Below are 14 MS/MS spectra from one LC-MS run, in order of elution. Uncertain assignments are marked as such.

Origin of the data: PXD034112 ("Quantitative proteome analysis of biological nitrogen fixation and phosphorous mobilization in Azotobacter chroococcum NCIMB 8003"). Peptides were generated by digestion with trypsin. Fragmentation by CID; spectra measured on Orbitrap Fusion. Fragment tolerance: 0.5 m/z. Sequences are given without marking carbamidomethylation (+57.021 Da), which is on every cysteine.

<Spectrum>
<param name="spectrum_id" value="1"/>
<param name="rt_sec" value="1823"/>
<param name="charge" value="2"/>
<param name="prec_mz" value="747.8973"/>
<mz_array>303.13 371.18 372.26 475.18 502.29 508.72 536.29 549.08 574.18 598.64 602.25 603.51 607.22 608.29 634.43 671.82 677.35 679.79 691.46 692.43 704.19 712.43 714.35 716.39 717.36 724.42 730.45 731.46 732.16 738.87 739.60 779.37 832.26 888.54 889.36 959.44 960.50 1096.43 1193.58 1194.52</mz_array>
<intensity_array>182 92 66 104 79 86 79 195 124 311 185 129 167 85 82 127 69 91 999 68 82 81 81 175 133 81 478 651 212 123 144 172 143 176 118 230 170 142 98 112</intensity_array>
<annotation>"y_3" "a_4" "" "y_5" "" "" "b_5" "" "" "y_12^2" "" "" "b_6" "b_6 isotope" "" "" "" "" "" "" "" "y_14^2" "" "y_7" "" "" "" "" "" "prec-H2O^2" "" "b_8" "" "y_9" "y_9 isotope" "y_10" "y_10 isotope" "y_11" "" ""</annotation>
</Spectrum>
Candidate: ALDVHAGDLKGN[Deamidated]GAR
Estimated confidence: 98%
Precursor error: +14.3 ppm; Cleavages seen: 8 of 14

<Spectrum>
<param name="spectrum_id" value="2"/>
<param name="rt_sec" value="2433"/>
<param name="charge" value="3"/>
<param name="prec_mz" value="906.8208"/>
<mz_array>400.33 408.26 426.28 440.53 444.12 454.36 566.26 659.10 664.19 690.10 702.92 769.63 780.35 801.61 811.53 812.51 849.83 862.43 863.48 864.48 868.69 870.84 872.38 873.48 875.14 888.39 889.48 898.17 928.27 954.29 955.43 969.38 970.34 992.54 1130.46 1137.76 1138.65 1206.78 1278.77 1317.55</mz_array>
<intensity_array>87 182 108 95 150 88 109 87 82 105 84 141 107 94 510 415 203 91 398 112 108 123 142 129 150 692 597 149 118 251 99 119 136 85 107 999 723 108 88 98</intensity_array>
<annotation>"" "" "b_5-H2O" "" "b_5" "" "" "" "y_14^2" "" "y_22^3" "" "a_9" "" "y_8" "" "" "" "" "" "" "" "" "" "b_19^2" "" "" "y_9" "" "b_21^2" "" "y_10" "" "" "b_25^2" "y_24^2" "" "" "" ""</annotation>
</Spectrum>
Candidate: AATSLPAPVESKAPAASQAASPPASQPSK with an M+1 precursor
Estimated confidence: 90%
Cleavages seen: 7 of 28

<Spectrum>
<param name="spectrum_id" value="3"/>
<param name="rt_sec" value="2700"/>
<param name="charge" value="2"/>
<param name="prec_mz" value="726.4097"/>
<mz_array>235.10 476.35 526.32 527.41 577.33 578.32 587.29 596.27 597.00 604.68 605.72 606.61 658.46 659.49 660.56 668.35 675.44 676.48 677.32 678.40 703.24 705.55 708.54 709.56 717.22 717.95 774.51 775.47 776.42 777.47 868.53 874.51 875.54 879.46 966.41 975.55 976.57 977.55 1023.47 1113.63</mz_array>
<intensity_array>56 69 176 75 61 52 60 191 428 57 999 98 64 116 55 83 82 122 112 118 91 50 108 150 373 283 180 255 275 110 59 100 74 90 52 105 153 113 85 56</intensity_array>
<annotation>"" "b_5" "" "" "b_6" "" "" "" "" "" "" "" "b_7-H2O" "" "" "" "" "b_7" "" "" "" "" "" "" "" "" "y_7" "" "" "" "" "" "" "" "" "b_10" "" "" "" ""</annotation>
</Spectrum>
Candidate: AGLPHTVPAMTLNK with an M+2 precursor
Estimated confidence: 95%
Alternative assignments: AGLPHTVPAMTLN[Deamidated]K with an M+1 precursor, 5%
Either deamidation, or the instrument picked a heavier isotope.
Cleavages seen: 4 of 13

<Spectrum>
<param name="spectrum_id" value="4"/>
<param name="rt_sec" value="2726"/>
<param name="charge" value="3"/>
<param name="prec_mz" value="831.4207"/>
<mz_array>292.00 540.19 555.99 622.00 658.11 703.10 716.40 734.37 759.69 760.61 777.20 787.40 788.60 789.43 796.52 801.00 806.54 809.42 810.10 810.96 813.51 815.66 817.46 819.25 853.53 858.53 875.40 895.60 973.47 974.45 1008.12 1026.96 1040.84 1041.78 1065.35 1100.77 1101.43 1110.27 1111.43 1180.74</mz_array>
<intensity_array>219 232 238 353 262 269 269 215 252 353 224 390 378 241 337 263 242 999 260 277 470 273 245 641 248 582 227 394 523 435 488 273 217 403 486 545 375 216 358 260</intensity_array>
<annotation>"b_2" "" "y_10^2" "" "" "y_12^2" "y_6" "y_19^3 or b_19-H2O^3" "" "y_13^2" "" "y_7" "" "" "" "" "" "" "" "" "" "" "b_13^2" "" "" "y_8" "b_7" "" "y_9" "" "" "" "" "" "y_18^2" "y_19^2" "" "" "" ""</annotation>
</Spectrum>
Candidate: YQADLKRPDFFHDAAQENAVR with an M+1 precursor
Estimated confidence: 98%
Cleavages seen: 10 of 20

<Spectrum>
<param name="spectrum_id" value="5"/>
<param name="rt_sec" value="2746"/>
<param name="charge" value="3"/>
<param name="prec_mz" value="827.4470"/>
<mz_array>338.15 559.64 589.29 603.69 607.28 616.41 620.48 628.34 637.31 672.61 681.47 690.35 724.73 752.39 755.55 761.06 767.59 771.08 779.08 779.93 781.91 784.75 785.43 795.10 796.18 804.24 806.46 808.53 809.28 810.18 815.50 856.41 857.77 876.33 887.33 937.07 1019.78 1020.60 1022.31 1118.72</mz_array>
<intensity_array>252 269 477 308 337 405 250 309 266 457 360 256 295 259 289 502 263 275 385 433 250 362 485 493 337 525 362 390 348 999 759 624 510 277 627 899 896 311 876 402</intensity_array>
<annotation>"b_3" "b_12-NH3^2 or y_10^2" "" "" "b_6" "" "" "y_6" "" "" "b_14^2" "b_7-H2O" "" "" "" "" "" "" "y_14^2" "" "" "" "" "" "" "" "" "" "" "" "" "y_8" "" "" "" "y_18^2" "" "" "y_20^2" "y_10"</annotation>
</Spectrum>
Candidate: EAHVGLTGGTPNNLVYIDGKPAQK with an M+1 precursor
Estimated confidence: 90%
Cleavages seen: 7 of 23

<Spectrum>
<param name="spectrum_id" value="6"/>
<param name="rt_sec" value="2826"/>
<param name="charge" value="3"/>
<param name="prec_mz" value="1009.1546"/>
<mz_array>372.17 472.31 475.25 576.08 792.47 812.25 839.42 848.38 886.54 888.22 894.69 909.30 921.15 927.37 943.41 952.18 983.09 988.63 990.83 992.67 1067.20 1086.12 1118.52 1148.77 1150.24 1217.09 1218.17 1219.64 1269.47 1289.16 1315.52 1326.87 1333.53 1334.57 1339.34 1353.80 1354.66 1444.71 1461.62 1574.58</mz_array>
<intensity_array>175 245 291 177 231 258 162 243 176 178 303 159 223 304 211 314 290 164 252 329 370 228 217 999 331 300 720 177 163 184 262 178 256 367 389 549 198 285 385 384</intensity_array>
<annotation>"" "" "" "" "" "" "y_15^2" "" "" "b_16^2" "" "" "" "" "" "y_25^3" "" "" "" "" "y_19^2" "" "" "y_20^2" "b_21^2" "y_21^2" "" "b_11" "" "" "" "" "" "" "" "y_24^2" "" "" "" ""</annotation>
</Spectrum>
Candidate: NGFMAAHYQAQQSGQRPPSIEVYDSSR with an M+1 precursor
Estimated confidence: 75%
Alternative assignments: N[Deamidated]GFMAAHYQAQQSGQRPPSIEVYDSSR, 10%
Either deamidation, or the instrument picked a heavier isotope.

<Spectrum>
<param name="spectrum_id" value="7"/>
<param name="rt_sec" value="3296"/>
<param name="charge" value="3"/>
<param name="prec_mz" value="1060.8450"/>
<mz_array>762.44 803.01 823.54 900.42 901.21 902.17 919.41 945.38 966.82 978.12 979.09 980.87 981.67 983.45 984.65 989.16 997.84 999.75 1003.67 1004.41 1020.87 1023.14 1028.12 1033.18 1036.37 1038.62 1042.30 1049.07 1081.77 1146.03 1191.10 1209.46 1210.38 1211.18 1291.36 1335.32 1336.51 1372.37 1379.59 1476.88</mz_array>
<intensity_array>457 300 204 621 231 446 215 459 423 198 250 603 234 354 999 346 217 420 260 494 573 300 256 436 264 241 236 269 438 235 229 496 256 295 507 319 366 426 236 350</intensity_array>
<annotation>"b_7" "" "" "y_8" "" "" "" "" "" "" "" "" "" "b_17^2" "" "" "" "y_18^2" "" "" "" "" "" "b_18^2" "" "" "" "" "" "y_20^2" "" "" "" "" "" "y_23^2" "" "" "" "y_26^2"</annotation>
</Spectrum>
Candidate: IDPDASYEQ[Deamidated]YPIGERETVTDPTEGQVNR
Estimated confidence: 15%
Alternative assignments: IDPDASYEQYPIGERETVTDPTEGQVNR with an M+1 precursor, 15%
Either deamidation, or the instrument picked a heavier isotope.

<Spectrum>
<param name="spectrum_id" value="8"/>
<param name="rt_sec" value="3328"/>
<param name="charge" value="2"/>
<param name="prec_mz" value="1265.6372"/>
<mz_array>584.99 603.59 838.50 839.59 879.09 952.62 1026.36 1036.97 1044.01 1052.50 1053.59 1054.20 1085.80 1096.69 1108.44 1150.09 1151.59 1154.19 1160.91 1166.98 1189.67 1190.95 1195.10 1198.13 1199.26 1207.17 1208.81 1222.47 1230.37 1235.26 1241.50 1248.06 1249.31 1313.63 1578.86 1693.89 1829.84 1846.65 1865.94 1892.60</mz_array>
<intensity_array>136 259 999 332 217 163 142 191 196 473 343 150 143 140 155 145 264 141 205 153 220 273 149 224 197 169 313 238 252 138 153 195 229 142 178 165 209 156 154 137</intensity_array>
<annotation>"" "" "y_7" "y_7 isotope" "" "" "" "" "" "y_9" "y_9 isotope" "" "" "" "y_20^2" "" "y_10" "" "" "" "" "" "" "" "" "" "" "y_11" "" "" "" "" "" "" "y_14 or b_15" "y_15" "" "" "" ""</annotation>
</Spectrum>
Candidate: SQVFSTADDNQNAVTIHVLQGER with an M+1 precursor
Estimated confidence: 90%
Cleavages seen: 6 of 22

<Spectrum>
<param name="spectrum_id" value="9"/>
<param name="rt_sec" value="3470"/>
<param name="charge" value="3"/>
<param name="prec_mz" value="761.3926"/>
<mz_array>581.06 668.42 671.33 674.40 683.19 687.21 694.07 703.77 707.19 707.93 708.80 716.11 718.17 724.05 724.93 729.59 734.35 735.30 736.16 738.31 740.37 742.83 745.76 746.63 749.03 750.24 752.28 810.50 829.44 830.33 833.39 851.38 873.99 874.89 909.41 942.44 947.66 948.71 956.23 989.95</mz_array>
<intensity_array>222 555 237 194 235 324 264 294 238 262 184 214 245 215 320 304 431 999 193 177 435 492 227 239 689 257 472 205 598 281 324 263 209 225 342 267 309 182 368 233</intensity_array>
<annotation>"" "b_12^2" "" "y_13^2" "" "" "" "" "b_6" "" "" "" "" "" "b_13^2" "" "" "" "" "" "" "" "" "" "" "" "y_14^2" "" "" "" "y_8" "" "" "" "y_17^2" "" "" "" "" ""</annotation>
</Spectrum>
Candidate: TYEAELARSEANLSTAENLAK with an M+1 precursor
Estimated confidence: 45%

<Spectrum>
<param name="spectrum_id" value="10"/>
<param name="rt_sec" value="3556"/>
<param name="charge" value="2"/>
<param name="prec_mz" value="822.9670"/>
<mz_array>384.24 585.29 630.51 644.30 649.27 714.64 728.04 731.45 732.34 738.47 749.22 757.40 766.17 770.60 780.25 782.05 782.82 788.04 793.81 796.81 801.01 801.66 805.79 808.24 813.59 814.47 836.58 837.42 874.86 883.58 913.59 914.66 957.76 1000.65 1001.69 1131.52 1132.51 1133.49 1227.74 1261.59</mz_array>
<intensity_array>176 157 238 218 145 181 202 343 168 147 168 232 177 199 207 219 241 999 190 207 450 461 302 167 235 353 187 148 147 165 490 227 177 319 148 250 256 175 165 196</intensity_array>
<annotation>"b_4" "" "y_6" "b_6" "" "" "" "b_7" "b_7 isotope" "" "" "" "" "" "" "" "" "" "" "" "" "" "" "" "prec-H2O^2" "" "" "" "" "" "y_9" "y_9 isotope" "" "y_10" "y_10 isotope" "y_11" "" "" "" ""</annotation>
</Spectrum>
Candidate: KALAEMSPADIVATVK with an M+1 precursor
Estimated confidence: 90%
Cleavages seen: 5 of 15

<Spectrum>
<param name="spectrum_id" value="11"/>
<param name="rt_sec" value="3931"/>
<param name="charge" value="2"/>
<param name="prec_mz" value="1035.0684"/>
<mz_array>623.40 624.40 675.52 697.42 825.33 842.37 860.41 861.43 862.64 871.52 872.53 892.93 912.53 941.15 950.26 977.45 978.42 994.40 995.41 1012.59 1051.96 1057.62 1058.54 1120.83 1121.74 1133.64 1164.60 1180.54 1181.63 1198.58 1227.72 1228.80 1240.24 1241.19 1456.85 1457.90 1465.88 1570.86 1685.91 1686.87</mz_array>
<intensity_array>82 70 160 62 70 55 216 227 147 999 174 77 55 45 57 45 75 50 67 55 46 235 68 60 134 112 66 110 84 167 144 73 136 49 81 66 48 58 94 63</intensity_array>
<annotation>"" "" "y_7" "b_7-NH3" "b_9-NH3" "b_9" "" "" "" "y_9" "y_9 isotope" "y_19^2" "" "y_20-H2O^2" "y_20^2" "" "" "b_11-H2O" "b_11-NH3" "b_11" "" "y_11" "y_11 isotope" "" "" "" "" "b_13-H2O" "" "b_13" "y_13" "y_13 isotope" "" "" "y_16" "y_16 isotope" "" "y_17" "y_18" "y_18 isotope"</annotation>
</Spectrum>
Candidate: GLNVN[Deamidated]NTGAGISVPVGTATLGR
Estimated confidence: 60%
Alternative assignments: GLNVNN[Deamidated]TGAGISVPVGTATLGR, 20%; GLN[Deamidated]VNNTGAGISVPVGTATLGR, 5%
Localization is not certain.

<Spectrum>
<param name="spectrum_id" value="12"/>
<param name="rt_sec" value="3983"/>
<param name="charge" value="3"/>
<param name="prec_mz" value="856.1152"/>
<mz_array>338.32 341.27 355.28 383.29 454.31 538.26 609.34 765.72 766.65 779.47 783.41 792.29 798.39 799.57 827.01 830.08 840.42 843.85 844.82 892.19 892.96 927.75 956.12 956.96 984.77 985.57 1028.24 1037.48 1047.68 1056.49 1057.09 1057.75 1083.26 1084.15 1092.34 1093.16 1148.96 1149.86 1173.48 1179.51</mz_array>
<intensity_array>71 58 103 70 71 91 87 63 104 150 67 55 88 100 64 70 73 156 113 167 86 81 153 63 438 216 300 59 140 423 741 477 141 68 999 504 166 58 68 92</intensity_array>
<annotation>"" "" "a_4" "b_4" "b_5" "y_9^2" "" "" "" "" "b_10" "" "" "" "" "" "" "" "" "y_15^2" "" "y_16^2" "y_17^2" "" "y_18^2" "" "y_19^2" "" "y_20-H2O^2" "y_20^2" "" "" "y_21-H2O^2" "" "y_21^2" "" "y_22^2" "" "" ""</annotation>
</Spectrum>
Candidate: VGLIAGSGGASTFNQMEALDTLREK with an M+1 precursor
Estimated confidence: 70%
Alternative assignments: VGLIAGSGGASTFN[Deamidated]QMEALDTLREK, 15%
Either deamidation, or the instrument picked a heavier isotope.

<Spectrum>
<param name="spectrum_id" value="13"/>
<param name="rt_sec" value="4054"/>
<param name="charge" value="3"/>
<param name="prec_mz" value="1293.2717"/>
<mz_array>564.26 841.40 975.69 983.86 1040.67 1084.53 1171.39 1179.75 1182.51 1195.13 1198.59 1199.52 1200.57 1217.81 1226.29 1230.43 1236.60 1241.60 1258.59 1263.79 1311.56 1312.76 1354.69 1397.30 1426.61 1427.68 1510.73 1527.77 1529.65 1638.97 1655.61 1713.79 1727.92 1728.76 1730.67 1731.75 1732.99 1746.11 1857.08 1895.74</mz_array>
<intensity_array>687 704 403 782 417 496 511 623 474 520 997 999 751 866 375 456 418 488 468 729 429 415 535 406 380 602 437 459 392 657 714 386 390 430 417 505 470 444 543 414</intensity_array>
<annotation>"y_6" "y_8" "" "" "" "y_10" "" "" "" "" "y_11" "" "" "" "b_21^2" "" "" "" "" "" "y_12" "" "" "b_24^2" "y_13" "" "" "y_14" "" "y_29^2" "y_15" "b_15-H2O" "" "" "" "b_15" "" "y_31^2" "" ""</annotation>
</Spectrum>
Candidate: EKEDVVDEN[Deamidated]LSETELYQQAQTDLNNENYSAATSK with an M+1 precursor
Estimated confidence: 45%
Alternative assignments: EKEDVVDENLSETELYQ[Deamidated]QAQTDLNNENYSAATSK with an M+1 precursor, 15%; EKEDVVDENLSETELYQQ[Deamidated]AQTDLNNENYSAATSK with an M+1 precursor, 15%; EKEDVVDENLSETELYQQAQ[Deamidated]TDLNNENYSAATSK with an M+1 precursor, 5%

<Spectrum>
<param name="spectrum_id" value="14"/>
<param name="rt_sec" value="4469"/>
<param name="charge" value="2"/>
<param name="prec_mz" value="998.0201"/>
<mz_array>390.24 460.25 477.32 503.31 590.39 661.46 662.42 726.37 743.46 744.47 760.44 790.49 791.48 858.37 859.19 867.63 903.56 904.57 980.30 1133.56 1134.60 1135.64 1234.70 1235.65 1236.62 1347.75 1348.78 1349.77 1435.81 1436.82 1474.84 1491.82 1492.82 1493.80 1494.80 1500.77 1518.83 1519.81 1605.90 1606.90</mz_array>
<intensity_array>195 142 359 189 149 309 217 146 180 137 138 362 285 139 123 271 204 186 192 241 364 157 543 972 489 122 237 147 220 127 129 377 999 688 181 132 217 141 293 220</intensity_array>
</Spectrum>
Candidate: unassigned